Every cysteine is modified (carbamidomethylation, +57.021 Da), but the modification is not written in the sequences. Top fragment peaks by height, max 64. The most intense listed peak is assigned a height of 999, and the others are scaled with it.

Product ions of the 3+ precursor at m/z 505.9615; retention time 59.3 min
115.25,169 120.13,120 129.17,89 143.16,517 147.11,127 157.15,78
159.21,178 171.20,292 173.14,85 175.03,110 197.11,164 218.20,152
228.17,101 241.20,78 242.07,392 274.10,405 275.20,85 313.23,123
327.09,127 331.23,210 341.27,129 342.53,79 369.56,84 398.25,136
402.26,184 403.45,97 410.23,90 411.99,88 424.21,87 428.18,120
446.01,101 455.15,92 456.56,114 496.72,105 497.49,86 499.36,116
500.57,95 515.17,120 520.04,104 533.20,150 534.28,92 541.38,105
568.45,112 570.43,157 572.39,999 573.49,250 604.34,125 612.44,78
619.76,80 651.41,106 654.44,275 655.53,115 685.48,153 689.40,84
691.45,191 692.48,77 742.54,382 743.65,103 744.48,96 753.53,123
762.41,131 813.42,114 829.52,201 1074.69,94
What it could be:
1. AAVVTGSTSGIGLAIAK	99%
Calculated monoisotopic mass: 1514.8668 Da
Error: -2.7 ppm
Intensity explained: 43%
Bonds covered: 13 of 16
Protein match: 3-hydroxybutyrate dehydrogenase (BK022_13115, A0A1S1P4Y2)
Position in protein: 7-23
Species: Methylorubrum extorquens
Marked peaks:
y6	572.39
b2	143.16
b3	242.07
y8	742.54
y6 13C	573.49
y3	331.23
y9	829.52
y4	402.26
y7	685.48
y2	218.20
b4	341.27
y1	147.11
y3-H2O or a4	313.23
b6	499.36
b10-H2O	813.42
y8 13C	743.65
y12	1074.69
y3-H2O++	157.15

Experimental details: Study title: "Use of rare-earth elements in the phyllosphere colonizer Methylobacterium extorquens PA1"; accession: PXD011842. Sample species: Methylorubrum extorquens PA1. Sample conditions: strain: PA1; material: bacterial cells; setting: in planta (Arabidopsis thaliana phyllosphere). The digesting enzyme was trypsin. Tandem mass spectra were obtained on Orbitrap Fusion by means of HCD fragmentation. The fragment scans are low resolution (about ±0.5 m/z).